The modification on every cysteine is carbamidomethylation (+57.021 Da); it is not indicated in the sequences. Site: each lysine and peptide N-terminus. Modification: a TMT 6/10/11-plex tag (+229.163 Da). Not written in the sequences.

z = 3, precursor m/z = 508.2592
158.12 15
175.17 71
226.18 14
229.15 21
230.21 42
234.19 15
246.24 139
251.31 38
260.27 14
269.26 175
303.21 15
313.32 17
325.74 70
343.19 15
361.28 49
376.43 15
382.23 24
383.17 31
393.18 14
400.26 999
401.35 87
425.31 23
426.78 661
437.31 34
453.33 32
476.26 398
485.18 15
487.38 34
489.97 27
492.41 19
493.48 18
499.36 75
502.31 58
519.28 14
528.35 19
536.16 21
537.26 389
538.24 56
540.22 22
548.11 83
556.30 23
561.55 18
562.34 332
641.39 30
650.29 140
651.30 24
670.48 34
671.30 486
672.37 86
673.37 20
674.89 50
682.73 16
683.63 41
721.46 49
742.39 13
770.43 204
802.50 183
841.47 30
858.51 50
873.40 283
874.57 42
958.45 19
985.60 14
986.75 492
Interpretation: YYDMALHPQR [99%]
Modified residues: only the fixed ones; Share of listed intensity explained: 65%; Species: Paratrimastix pyriformis; Neutral mass: 1521.756 Da; Order taken from the database: Y1-Y2, P8-Q9
Fragment annotation: 175.17 is y1 +R, 400.26 is y3 +PQ, 537.26 is y4 +H, 269.26 is y4^2+, 650.29 is y5 +L, 325.74 is y5^2+, 721.46 is y6 +A, 361.28 is y6^2+, 426.78 is y7^2+ +M, 556.30 is b2 +YY, 671.30 is b3 +D, 802.50 is b4 +M, 873.40 is b5 +A, 437.31 is b5^2+, 562.34 is b7^2+ +LH, 674.89 is b9^2+ +PQ, 382.23 is y3-H2O, 401.35 is y3 isotope, 651.30 is y5 isotope, 672.37 is b3 isotope, 874.57 is b5 isotope

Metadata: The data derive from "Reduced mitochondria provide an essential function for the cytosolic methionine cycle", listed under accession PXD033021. Sample source (organism): Paratrimastix pyriformis. The sample: material: cells; tmt channels: differential centrifugation subcellular fractions (LOPIT). Digestion enzyme: trypsin. MS instrument: Orbitrap Fusion | fragmentation: CID. MS2 resolution: low (0.5 m/z tolerance).